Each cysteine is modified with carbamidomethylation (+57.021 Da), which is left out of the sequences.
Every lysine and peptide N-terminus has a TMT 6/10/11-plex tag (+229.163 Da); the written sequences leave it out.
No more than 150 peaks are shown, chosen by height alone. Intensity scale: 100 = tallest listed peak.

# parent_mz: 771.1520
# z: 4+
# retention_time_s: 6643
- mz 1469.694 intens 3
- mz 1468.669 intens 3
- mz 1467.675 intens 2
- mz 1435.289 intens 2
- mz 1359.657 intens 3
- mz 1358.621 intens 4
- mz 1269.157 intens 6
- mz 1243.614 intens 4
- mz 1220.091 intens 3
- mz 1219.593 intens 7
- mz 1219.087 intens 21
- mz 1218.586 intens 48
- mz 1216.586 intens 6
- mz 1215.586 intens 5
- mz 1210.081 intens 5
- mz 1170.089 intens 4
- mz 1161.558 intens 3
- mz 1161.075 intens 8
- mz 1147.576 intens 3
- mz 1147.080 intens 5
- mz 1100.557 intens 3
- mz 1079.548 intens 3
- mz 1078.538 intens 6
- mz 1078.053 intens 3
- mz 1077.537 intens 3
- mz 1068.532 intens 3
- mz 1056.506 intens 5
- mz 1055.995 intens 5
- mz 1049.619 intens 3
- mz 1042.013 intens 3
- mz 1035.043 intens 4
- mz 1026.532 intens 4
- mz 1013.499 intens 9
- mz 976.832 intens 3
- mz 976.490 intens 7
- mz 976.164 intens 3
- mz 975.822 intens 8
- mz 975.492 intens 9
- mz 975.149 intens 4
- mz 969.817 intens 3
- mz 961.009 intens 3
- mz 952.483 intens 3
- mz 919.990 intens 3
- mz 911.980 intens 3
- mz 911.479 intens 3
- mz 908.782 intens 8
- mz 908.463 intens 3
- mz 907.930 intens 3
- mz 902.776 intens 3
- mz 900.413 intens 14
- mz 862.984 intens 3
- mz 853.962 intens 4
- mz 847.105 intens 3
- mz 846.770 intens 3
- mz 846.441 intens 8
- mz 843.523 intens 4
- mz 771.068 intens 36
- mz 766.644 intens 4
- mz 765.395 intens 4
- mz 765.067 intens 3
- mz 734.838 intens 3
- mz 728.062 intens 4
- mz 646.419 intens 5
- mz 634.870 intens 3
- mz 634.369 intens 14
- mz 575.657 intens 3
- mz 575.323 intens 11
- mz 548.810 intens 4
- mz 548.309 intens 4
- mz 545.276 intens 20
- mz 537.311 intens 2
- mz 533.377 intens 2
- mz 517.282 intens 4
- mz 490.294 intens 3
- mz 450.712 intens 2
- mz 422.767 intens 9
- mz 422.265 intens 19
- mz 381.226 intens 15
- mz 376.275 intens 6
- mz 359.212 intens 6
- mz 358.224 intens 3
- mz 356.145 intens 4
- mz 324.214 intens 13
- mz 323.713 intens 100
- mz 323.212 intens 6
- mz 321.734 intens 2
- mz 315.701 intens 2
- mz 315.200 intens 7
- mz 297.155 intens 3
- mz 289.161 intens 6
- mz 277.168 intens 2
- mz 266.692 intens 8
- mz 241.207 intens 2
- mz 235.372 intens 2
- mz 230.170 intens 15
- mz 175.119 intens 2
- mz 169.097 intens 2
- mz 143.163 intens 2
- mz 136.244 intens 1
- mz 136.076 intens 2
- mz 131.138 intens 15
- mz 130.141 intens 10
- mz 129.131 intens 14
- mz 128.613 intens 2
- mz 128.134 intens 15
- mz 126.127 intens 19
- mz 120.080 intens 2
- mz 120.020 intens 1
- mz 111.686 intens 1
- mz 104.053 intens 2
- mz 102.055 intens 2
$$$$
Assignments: 376.275 is y1, 266.692 is y2 2+, 646.419 is y3, 323.713 is y3 2+, 381.226 is y4 2+, 634.369 is y9 2+, 537.311 is y11 3+, 575.323 is y12 3+, 919.990 is y13 2+, 1035.043 is y15 2+, 728.062 is y16 3+, 1269.157 is y19 2+, 846.441 is y19 3+, 908.463 is y21 3+, 359.212 is b1, 545.276 is b3, 900.413 is b6, 1013.499 is b7, 1243.614 is b9, 1358.621 is b10, 907.930 is b13 2+, 1161.075 is b18 2+, 1218.586 is b19 2+, 902.776 is b21 3+, 315.200 is y3-NH3 2+, 853.962 is y12-NH3 2+, 911.479 is y13-NH3 2+, 961.009 is y14-NH3 2+, 1026.532 is y15-NH3 2+, 1210.081 is b19-NH3 2+, 517.282 is a3, 766.644 is prec-H2O 4+, 169.097 is internal-PA, 297.155 is internal-PAQ, 356.145 is internal-EPE, 102.055 is immonium E, 104.053 is immonium M, 230.170 is cleaved tag, 126.127 is reporter, 128.134 is reporter, 129.131 is reporter, 130.141 is reporter, 131.138 is reporter, 315.701 is y3-NH3 2+ isotope, 324.214 is y3 2+ isotope, 575.657 is y12 3+ isotope, 634.870 is y9 2+ isotope, 846.770 is y19 3+ isotope, 847.105 is y19 3+ 2nd isotope, 911.980 is y13-NH3 2+ isotope, 1161.558 is b18 2+ isotope, 1219.087 is b19 2+ isotope, 1219.593 is b19 2+ 2nd isotope, 1220.091 is b19 2+ 3rd isotope
Peptide call: EGEPEELMVDNWRPAQPLN[Deamidated]NRK
Match probability: 50%
Could also be: none close

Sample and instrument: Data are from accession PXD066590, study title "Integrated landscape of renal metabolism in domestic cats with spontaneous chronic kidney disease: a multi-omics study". This sample is of Felis catus origin. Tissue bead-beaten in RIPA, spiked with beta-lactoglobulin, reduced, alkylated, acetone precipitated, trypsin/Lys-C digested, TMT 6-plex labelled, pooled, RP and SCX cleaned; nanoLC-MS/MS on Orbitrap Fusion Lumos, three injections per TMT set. Recorded for this sample: material: kidney cortex. Digested with trypsin. Acquisition was done on Orbitrap Fusion Lumos.